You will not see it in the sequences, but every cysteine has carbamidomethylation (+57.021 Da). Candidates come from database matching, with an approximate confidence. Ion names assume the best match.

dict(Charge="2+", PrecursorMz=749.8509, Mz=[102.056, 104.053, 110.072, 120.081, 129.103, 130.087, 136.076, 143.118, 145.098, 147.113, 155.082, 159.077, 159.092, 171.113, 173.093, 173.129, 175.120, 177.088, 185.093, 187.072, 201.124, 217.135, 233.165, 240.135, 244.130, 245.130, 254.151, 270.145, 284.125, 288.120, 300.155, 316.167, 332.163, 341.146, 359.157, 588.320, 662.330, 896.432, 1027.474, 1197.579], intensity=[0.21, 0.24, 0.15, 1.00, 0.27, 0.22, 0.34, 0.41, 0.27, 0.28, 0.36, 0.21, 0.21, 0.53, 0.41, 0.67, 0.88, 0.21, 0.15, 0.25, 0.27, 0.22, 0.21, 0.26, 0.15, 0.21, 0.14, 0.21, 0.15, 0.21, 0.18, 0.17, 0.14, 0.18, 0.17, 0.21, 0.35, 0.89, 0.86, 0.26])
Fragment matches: y1 = 175.120 | y6 = 662.330 | y8 = 896.432 | y9 = 1027.474 | y11 = 1197.579 | b2 = 173.093 | b4 = 359.157 | b2-18 = 155.082 | b3-18 = 284.125 | b4-18 = 341.146 | a2 = 145.098 | internal GL-28 = 143.118 | internal EG-28 = 159.077 | internal GL = 171.113 | internal EG = 187.072 | internal TEG = 288.120 | internal EGL = 300.155 | internal MAL = 316.167 | imm E = 102.056 | imm M = 104.053 | imm F = 120.081
Candidates:
- ATEGLMFSGMALDR	99%
Mods: none
Chemical formula: C63H103N17O21S2
Calculated mass: 1497.6956 Da
Error: -5.6 ppm
Share of listed intensity explained: 64%
Backbone bonds with an ion: 7 of 13
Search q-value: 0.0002
Protein: Presequence protease, mitochondrial (cym-1, Q7S7C0)
Organism: Neurospora crassa
Observed mass: 1497.687 Da
Order not fixed by the main ion series: A1-T2, F7-S8, G9-D13

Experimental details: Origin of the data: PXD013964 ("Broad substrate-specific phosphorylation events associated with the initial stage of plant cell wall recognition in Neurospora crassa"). Organism: Neurospora crassa. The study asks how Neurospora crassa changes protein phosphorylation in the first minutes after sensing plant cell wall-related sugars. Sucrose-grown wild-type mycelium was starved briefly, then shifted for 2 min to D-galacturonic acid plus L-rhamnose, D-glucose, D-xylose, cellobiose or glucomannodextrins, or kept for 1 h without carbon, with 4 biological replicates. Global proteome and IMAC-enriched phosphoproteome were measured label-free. The sample: strain: FGSC 2489; genotype: wild type; medium: Vogel's salts, pre-grown on 2% sucrose; treatment: cellobiose; dose: 0.5%; time: 2 minute. Digestion enzyme: trypsin. Spectra from Q Exactive.